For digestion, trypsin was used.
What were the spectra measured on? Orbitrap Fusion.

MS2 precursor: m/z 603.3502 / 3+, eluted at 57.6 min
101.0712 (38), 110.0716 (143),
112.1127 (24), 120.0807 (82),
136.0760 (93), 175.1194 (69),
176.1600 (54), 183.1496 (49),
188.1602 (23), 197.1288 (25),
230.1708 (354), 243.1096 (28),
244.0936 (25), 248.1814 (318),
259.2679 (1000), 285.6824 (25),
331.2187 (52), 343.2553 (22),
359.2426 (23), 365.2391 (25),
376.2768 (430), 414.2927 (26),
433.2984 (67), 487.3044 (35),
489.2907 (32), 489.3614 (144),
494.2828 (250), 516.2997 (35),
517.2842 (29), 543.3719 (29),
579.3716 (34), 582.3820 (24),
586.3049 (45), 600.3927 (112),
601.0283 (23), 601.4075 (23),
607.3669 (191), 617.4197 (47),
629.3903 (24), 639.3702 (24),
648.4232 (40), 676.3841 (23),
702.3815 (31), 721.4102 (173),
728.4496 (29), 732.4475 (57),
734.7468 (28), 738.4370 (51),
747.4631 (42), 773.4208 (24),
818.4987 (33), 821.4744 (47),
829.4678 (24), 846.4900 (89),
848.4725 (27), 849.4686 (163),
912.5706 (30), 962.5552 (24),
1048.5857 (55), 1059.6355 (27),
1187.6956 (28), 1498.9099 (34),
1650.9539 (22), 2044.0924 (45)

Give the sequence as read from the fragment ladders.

The 3+ precursor at m/z 603.3502 corresponds to a neutral mass of 1807.029 Da.

From the C-terminus, the y series, with water plus one proton (19.018) as its origin:
y1 376.2768: +357.2590 = K(+229.16)
y2 489.3614: +113.0846 = L/I
y3 617.4197: +128.0583 = Q
y4 732.4475: +115.0278 = D
y5 846.4900: +114.0425 = N
Taking the last y ion from MH+ leaves 961.55 = a stretch of undetermined residues

b ions: N-terminus first, starting mass one proton (1.007):
b1 331.2187: +330.2114 = T with the terminal +229.16
b2 494.2828: +163.0641 = Y
b3 607.3669: +113.0841 = L/I
b4 721.4102: +114.0433 = N
b5 849.4686: +128.0584 = Q
b6 962.5552: +113.0866 = L/I

The peptide that matches is (tmt)-TYINQLNDQIK(tmt), with a calculated mass of 1807.025 Da. The mass differences alone cannot distinguish L from I.

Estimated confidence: 99%
Peaks accounted for: 376.2768 (y1) | 230.1708 (whole tag) | 494.2828 (b2) | 607.3669 (b3) | 721.4102 (b4) | 849.4686 (b5) | 489.3614 (y2) | 600.3927 (y3-NH3) | 136.0760 (imm Y) | 846.4900 (y5) | 732.4475 (y4) | 331.2187 (b1) | 821.4744 (a5) | 617.4197 (y3) | 101.0712 (imm Q) | 579.3716 (a3) | 829.4678 (y5-NH3) | 962.5552 (b6)